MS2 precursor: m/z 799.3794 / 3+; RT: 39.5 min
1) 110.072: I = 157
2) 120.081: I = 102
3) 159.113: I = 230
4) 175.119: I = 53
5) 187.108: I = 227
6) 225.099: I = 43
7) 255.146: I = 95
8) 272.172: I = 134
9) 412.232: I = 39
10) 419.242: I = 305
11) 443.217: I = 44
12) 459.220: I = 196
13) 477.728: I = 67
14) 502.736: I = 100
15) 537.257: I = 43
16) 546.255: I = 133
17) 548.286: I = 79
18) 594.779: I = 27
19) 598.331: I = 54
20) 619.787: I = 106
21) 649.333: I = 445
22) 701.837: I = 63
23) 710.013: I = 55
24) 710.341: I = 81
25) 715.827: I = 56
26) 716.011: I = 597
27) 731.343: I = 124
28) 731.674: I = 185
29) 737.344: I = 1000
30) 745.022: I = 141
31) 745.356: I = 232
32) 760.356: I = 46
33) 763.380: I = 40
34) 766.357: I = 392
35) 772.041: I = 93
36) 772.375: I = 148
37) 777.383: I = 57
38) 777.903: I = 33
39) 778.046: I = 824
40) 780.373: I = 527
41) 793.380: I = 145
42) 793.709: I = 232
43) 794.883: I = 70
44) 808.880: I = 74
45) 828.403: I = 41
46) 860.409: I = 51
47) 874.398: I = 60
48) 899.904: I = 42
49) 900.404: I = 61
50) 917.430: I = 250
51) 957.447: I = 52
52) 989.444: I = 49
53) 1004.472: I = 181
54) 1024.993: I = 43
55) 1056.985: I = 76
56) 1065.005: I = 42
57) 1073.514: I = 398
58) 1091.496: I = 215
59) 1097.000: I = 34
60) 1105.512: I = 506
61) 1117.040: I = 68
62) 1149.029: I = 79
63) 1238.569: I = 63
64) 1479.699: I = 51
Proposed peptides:
1. VSPGTRPTAM(+15.99)GSFSSHMTEFPR (confidence 99%)
Mods: oxidation on M10
Error: +4.8 ppm
Protein's organism: Homo sapiens
Assignments:
1) 110.072: I = 157 <H immonium>
2) 120.081: I = 102 <F immonium>
3) 159.113: I = 230 <a2>
4) 175.119: I = 53 <y1>
5) 187.108: I = 227 <b2>
6) 225.099: I = 43 <internal-SH>
7) 255.146: I = 95 <y2-NH3>
8) 272.172: I = 134 <y2>
9) 412.232: I = 39 <internal-PGTR>
10) 419.242: I = 305 <y3>
11) 443.217: I = 44 <?>
12) 459.220: I = 196 <y7++>
13) 477.728: I = 67 <?>
14) 502.736: I = 100 <y8++>
15) 537.257: I = 43 <?>
16) 546.255: I = 133 <y9++>
17) 548.286: I = 79 <y4>
18) 594.779: I = 27 <?>
19) 598.331: I = 54 <b6>
20) 619.787: I = 106 <y10++>
21) 649.333: I = 445 <y5>
22) 701.837: I = 63 <?>
23) 710.013: I = 55 <?>
24) 710.341: I = 81 <?>
25) 715.827: I = 56 <?>
26) 716.011: I = 597 <?>
27) 731.343: I = 124 <b15-H2O++>
28) 731.674: I = 185 <?>
29) 737.344: I = 1000 <y20+++>
30) 745.022: I = 141 <?>
31) 745.356: I = 232 <?>
32) 760.356: I = 46 <?>
33) 763.380: I = 40 <?>
34) 766.357: I = 392 <y21+++>
35) 772.041: I = 93 <?>
36) 772.375: I = 148 <?>
37) 777.383: I = 57 <?>
38) 777.903: I = 33 <?>
39) 778.046: I = 824 <p-CH4SO+++>
40) 780.373: I = 527 <y6>
41) 793.380: I = 145 <p-H2O+++>
42) 793.709: I = 232 <p-NH3+++>
43) 794.883: I = 70 <?>
44) 808.880: I = 74 <b16++>
45) 828.403: I = 41 <?>
46) 860.409: I = 51 <?>
47) 874.398: I = 60 <b17++>
48) 899.904: I = 42 <y16++>
49) 900.404: I = 61 <y7-NH3>
50) 917.430: I = 250 <y7>
51) 957.447: I = 52 <?>
52) 989.444: I = 49 <b19++>
53) 1004.472: I = 181 <y8>
54) 1024.993: I = 43 <y19-CH4SO++>
55) 1056.985: I = 76 <y19++>
56) 1065.005: I = 42 <?>
57) 1073.514: I = 398 <y20-CH4SO++>
58) 1091.496: I = 215 <y9>
59) 1097.000: I = 34 <y20-NH3++>
60) 1105.512: I = 506 <y20++>
61) 1117.040: I = 68 <?>
62) 1149.029: I = 79 <y21++>
63) 1238.569: I = 63 <y10>
64) 1479.699: I = 51 <b15>

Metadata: The sample derives from Homo sapiens. Cleavage enzyme: trypsin. Precursors were fragmented using HCD.